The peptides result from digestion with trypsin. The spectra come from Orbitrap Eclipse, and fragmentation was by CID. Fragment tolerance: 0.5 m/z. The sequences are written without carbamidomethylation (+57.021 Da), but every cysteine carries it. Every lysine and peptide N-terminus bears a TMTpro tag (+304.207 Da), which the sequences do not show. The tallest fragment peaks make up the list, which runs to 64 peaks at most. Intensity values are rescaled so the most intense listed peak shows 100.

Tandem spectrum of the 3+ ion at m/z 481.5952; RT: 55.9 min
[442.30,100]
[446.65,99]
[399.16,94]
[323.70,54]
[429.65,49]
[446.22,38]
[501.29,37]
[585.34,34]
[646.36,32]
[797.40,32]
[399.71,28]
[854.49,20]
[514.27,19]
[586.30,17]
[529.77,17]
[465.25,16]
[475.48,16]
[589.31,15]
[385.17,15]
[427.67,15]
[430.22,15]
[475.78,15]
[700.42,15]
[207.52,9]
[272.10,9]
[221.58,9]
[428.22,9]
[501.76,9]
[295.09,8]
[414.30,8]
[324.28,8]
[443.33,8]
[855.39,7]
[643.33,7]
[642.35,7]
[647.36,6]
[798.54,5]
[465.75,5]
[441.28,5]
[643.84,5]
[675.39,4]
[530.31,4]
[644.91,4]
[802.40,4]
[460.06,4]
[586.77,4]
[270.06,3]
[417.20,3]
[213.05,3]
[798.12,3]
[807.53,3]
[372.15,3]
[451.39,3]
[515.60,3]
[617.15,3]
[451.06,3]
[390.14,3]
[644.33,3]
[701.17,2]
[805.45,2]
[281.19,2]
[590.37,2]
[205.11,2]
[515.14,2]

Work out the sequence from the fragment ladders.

The 3+ precursor at m/z 481.5952 corresponds to a neutral mass of 1441.764 Da.

y series | from C-terminus | start H2O + H+ (19.018):
y2 272.10: +253.08 = a gap that fits P + R (order open)
y3 385.17: +113.07 = L/I
y4 514.27: +129.10 = E
y5 585.34: +71.07 = A
y6 700.42: +115.08 = D
y7 797.40: +96.98 = P
y8 854.49: +57.09 = G
Step from the final y ion to the whole peptide (MH+): 588.28 = a gap that fits F + H, or H + M(+15.99), or Q + R, after taking off the terminal +304.21 (order open)

b ladder, starting at 1.007 for a proton, read from the N-terminus:
b1 442.30: +441.29 = H with the terminal +304.21
b2 589.31: +147.01 = F
b3 646.36: +57.05 = G

The steps fix HFGPDAEL<253.08>, where a mass stands for residues that they leave open. L stands for leucine or isoleucine, which have the same mass.

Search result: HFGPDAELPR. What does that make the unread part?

The gap of 253.08 is PR, calculated 253.154.
Its calculated mass is 1441.764 Da, and the precursor gives 1441.764.

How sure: confident, 99%
Assigned peaks:
272.10 y2
385.17 y3
514.27 y4
585.34 y5
700.42 y6
797.40 y7
399.16 y7++
854.49 y8
427.67 y8++
501.29 y9++
442.30 b1
221.58 b1++
589.31 b2
295.09 b2++
646.36 b3
323.70 b3++
429.65 b5++
465.25 b6++
529.77 b7++
414.30 a1
475.78 parent-H2O+++
443.33 b1 iso1
515.14 y4 iso1
590.37 b2 iso1
647.36 b3 iso1
855.39 y8 iso1